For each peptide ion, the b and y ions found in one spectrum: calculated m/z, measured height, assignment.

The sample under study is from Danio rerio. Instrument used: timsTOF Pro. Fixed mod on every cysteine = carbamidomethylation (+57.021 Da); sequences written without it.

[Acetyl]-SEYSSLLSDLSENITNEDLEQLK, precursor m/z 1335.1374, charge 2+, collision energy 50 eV
259.092 209 b2
260.197 194 y2
388.255 511 y3
422.156 356 b3
509.188 294 b4
517.298 612 y4
596.220 170 b5
630.382 345 y5
709.304 848 b6
745.409 426 y6
822.388 999 b7
874.452 325 y7
909.420 337 b8
988.495 410 y8
1024.447 163 b9
1089.542 465 y9
1137.531 275 b10
1202.626 120 y10
1224.563 46 b11
1316.669 93 y11
1445.712 39 y12
1467.649 43 b13
1532.744 50 y13
1580.733 43 b14
1681.780 89 b15

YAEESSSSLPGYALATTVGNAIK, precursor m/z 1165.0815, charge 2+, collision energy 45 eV
364.150 976 b3
493.193 999 b4
502.298 522 y5
601.367 204 y6
702.414 454 y7
754.289 954 b7
954.405 613 b9
1058.620 204 y11
1375.758 204 y14

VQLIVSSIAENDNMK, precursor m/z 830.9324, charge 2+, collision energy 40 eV
228.134 314 b2
278.153 28 y2
341.218 999 b3
392.196 43 y3
454.302 346 b4
507.223 20 y4
553.371 58 b5
621.266 55 y5
640.403 14 b6
727.435 18 b7
750.309 181 y6
821.346 490 y7
840.519 3 b8
911.556 14 b9
934.430 166 y8
1021.462 268 y9
1040.599 6 b10
1108.494 744 y10
1154.642 3 b11
1207.562 10 y11
1269.668 12 b12
1320.646 11 y12
1383.711 7 b13
1433.730 27 y13
1514.752 6 b14

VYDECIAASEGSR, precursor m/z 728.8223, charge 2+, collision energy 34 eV
263.139 245 b2
319.172 601 y3
378.166 591 b3
448.215 92 y4
507.209 662 b4
535.247 734 y5
606.284 805 y6
667.239 540 b5
677.321 999 y7
780.323 224 b6
790.405 438 y8
851.360 235 b7
950.436 367 y9
1009.430 398 b9
1079.479 245 y10
1194.505 92 y11

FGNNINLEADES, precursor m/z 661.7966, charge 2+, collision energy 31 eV
319.140 197 b3
350.119 590 y3
421.157 605 y4
433.183 833 b4
546.267 999 b5
550.199 288 y5
660.310 379 b6
663.283 348 y6
773.394 484 b7
777.326 394 y7
890.410 454 y8
902.437 303 b8
973.474 288 b9
1088.501 500 b10

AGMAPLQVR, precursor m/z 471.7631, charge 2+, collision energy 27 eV
260.106 13 b3
331.143 48 b4
402.246 115 y3
515.330 181 y4
612.383 999 y5
683.420 157 y6
814.460 42 y7
871.482 13 y8

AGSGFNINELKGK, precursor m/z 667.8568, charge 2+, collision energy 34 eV
204.134 88 y2
273.119 166 b4
332.229 431 y3
420.188 206 b5
445.313 770 y4
534.231 210 b6
574.356 254 y5
647.315 291 b7
688.399 999 y6
761.358 144 b8
801.483 313 y7
890.400 77 b9
915.526 265 y8
1003.484 74 b10
1062.594 111 y9
1119.616 151 y10
1131.579 37 b11
1188.601 77 b12
1206.648 122 y11

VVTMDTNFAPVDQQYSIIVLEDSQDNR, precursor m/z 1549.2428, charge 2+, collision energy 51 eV
289.162 891 y2
404.189 799 y3
546.259 999 b5
619.279 661 y5
647.307 184 b6
734.306 353 y6
863.349 722 y7
908.418 369 b8
976.433 307 y8
979.455 507 b9
1075.501 369 y9
1076.508 169 b10
1188.585 323 y10
1551.765 661 y13

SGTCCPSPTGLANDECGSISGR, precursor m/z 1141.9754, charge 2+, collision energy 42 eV
319.172 636 y3
432.257 999 y4
519.289 454 y5
566.170 545 b5
576.310 568 y6
736.341 295 y7
750.255 250 b7
847.307 500 b8
865.383 250 y8
948.355 454 b9
1005.376 818 b10
1094.453 272 y10
1118.460 590 b11
1165.490 613 y11
1335.596 204 y13

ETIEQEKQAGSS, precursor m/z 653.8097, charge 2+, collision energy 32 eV
231.098 181 b2
250.103 206 y3
321.140 587 y4
344.182 244 b3
449.199 287 y5
473.224 468 b4
577.294 768 y6
601.283 999 b5
706.337 643 y7
730.325 256 b6
834.395 643 y8
858.420 156 b7
963.438 406 y9
986.479 137 b8
1057.516 337 b9
1076.522 112 y10
1114.537 56 b10